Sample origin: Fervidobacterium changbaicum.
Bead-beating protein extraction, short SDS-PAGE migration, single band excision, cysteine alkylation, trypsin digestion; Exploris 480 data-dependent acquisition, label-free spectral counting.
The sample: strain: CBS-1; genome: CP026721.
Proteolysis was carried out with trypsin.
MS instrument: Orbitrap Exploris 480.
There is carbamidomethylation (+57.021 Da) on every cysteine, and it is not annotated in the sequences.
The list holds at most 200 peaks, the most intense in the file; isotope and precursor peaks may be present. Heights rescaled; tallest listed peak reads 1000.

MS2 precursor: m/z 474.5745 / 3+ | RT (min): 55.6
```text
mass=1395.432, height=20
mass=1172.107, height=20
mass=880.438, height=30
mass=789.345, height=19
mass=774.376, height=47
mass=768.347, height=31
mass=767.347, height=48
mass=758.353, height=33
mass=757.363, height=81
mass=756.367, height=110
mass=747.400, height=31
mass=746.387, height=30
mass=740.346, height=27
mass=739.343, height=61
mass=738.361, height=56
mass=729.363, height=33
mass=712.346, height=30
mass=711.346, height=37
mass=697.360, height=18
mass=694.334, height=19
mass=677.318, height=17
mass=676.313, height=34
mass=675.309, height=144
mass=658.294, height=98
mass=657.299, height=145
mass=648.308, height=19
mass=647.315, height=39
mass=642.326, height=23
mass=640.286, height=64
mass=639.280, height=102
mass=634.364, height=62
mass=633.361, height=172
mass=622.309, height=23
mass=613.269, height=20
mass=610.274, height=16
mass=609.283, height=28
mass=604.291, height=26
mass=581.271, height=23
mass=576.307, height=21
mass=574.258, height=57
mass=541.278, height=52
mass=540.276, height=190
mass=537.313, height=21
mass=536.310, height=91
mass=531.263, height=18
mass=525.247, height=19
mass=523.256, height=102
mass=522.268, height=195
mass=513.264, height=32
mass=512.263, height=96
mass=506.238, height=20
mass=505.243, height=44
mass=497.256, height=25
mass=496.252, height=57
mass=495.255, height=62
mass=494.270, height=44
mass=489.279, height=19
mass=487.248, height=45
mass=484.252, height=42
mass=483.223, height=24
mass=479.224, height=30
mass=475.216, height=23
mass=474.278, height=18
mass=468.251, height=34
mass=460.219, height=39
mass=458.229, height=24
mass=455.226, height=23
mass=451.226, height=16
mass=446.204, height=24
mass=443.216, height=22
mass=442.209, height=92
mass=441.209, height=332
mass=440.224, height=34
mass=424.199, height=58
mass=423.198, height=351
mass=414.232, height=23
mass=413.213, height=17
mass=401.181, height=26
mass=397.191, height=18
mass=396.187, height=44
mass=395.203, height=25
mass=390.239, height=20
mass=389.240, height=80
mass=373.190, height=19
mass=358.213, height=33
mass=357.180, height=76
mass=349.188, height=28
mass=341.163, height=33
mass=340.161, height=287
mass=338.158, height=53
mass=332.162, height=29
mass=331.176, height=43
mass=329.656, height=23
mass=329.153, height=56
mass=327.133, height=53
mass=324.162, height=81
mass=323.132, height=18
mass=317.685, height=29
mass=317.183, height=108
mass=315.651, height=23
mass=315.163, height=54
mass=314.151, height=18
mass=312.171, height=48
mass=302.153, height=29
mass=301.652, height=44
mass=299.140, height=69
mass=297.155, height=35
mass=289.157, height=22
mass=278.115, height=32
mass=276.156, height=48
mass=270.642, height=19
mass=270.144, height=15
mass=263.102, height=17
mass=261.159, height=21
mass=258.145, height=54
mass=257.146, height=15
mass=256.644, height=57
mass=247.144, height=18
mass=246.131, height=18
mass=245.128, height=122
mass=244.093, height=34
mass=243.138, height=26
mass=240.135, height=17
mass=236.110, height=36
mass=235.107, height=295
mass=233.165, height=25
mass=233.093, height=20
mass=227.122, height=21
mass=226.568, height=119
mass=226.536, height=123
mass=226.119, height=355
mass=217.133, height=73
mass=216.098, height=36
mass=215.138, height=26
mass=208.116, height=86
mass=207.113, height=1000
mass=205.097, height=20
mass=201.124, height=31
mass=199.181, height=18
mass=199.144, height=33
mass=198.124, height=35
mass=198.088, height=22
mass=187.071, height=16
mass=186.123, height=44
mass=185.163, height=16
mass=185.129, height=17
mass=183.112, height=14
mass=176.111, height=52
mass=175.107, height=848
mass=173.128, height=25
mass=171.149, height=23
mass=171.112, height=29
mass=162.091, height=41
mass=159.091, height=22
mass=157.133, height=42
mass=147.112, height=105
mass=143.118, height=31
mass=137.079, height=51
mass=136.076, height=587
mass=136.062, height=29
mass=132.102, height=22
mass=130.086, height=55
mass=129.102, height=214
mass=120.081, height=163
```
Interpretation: GKYYYNPFIEK, secure, 99%
Elemental formula: C70H96N14O18; Calculated mass: 1420.7027 Da; Intensity explained: 25%; Bonds covered: 8 of 10; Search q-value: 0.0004; Order not shown by the fragments: G1-K2
Fragment ions:
120.081  immonium F
129.102  y1-H2O
130.086  y1-NH3
136.076  immonium Y
137.079  immonium Y 13C
147.112  y1
186.123  b2
258.145  y2-H2O
276.156  y2
317.183  y5 2+
317.685  y5 2+ 13C
329.153  b5-H2O 2+
329.656  b5-H2O 2+ 13C
331.176  b3-H2O
332.162  b3-NH3
338.158  b5 2+
349.188  b3
358.213  PFI internal
389.240  y3
390.239  y3 13C
455.226  KYY internal
536.310  y4
537.313  y4 13C
610.274  y9-NH3 2+
633.361  y5
634.364  y5 13C
647.315  a5
657.299  b5-H2O
658.294  b5-NH3
675.309  b5
676.313  b5 13C
677.318  b5 13C2
747.400  y6
789.345  b6